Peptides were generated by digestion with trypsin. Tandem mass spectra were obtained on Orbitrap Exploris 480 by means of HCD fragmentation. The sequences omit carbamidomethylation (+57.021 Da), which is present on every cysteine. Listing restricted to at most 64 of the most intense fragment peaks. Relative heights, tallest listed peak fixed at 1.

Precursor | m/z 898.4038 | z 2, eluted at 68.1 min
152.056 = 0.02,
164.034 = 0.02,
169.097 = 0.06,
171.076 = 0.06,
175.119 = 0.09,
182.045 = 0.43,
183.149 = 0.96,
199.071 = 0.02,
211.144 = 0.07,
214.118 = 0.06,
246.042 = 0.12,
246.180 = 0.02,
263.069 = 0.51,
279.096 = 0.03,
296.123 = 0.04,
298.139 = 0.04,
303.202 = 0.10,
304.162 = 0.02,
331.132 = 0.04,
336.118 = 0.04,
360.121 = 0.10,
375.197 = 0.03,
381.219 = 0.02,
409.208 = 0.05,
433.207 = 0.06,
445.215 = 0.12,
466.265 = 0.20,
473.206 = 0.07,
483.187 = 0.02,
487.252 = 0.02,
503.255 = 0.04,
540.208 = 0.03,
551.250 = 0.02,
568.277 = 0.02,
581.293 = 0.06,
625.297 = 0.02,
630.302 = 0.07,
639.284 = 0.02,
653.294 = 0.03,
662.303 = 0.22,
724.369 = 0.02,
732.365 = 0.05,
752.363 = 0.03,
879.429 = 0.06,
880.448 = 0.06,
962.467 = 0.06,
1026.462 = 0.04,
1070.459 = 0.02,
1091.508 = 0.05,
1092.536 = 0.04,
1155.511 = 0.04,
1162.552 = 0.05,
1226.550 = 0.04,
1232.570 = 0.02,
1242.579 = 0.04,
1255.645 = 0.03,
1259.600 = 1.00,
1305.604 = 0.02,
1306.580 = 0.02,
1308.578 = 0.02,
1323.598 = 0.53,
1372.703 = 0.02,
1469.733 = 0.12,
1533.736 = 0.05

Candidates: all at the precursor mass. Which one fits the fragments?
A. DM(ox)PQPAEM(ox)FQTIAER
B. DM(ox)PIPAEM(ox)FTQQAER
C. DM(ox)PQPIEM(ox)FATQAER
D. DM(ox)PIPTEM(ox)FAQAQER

Which one? B, DM(ox)PIPAEM(ox)FTQQAER. Per candidate, the matched b and y ions number 6 for A, 15 for B, 7 for C and 10 for D.

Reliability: 99%
Annotation:
| m/z | ion |
|---|---|
| 1259.600 | y11-CH4SO |
| 1323.598 | y11 |
| 263.069 | b2 |
| 662.303 | y11++ |
| 1469.733 | y13-CH4SO |
| 360.121 | b3 |
| 175.119 | y1 |
| 473.206 | b4 |
| 630.302 | y11-CH4SO++ |
| 962.467 | y8-CH4SO |
| 879.429 | y7 |
| 1091.508 | y9-CH4SO |
| 732.365 | y6 |
| 1162.552 | y10-CH4SO |
| 1533.736 | y13 |
| 409.208 | b4-CH4SO |
| 1026.462 | y8 |
| 1155.511 | y9 |
| 503.255 | y4 |
| 298.139 | PAE internal |
| 1226.550 | y10 |
| 296.123 | b3-CH4SO |
| 653.294 | y11-H2O++ |
| 375.197 | y3 |
| 304.162 | y2 |
| 199.071 | b2-CH4SO |
| 1305.604 | y11-H2O |
| 1306.580 | y11-NH3 |